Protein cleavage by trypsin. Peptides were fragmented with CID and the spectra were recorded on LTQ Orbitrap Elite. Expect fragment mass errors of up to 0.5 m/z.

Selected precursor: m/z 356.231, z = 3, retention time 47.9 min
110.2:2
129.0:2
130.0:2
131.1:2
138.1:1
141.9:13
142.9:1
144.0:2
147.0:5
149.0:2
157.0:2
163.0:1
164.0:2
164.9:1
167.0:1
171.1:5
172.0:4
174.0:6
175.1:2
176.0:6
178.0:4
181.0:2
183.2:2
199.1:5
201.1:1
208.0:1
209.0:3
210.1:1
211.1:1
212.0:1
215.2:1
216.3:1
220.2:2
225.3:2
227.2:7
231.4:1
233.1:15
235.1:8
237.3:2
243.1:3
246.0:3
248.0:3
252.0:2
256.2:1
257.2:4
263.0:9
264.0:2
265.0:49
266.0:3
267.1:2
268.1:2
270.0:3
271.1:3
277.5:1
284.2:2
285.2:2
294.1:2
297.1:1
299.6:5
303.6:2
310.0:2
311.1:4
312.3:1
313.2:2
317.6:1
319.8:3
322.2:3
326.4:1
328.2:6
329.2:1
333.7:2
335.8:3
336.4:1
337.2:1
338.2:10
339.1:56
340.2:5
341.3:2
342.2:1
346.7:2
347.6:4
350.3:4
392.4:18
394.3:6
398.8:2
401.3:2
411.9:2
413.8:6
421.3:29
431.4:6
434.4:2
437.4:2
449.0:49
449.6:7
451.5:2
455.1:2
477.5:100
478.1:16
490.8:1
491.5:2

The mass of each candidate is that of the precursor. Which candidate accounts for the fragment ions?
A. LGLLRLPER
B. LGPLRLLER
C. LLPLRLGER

LGLLRLPER, choice A.

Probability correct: 99%
Peaks accounted for: 171.1 is b(2) | 284.2 is b(3) | 392.4 is y(6)^2 | 401.3 is y(3) | 449.0 is y(7)^2 | 477.5 is y(8)^2